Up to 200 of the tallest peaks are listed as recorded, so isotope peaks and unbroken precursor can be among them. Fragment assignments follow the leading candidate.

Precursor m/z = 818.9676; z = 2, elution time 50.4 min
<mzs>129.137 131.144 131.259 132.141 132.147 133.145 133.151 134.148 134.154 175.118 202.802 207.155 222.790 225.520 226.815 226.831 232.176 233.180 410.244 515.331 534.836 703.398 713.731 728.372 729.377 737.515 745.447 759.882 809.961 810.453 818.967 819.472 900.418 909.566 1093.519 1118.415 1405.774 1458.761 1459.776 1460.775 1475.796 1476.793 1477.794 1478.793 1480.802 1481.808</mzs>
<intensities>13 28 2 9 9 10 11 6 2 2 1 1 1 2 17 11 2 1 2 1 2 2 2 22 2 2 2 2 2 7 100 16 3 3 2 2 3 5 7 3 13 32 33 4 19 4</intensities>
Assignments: y1 +R = 175.118, y6 = 728.372, y8 +GD = 900.418, b1 +[TMTpro]-K[TMTpro] = 737.515, b3 +GD = 909.566, b7 = 1405.774, b7^2 = 703.398, precursor-18^2 = 809.961, precursor-17^2 = 810.453, precursor^2 = 818.967, tag reporter = 129.137, tag reporter = 131.144, tag reporter = 132.141, tag reporter = 132.147, tag reporter = 133.145, tag reporter = 133.151, tag reporter = 134.148, tag reporter = 134.154, y6 iso1 = 729.377, precursor^2 iso1 = 819.472
Best match: [TMTpro]-K[TMTpro]GDFSYVGR
Posterior probability: 95%
Formula: C62[13C]14H119N15[15N]4O20 | Bonds covered: 4 of 8 | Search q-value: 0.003 | Measured neutral mass: 1635.921 Da

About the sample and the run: The peptides come from proteins digested with trypsin. Measured on Orbitrap Fusion Lumos.